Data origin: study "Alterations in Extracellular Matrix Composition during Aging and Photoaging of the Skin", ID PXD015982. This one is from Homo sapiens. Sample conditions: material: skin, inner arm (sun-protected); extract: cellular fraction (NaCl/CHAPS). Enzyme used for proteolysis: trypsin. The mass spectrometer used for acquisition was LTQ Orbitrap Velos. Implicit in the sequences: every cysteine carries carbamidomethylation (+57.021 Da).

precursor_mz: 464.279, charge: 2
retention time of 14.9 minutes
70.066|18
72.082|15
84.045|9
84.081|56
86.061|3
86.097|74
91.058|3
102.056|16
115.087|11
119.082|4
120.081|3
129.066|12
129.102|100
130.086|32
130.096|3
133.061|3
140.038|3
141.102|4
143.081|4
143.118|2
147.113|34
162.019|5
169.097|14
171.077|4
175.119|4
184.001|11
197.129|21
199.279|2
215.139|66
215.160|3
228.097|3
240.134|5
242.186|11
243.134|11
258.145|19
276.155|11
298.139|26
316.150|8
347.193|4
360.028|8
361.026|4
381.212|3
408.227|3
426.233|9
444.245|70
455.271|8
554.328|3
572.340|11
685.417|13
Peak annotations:
147.11: y1 +K
276.16: y2 +E
347.19: y3 +A
444.25: y4 +P
572.34: y5 +K
243.13: b2 +EI
129.10: y1-H2O
130.09: y1-NH3
258.15: y2-H2O
426.23: y4-H2O
554.33: y5-H2O
102.06: a1
215.14: a2
455.27: prec-H2O(2+)
141.10: internal-PA-CO
169.10: internal-PA
242.19: internal-IK
298.14: internal-PAE
70.07: imm. P
84.05: imm. E-H2O
84.08: imm. K-NH3
86.10: imm. L/I
Match: EIIKPAEK
ID confidence: very high
Formula: C42H74N10O13; Theoretical neutral mass: 926.5437 Da; Explained intensity: 79%; Backbone bonds with an ion: 6 of 7; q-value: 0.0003; From protein: Periostin (POSTN, Q15063); Residues: 490-497; Neutral mass: 926.543 Da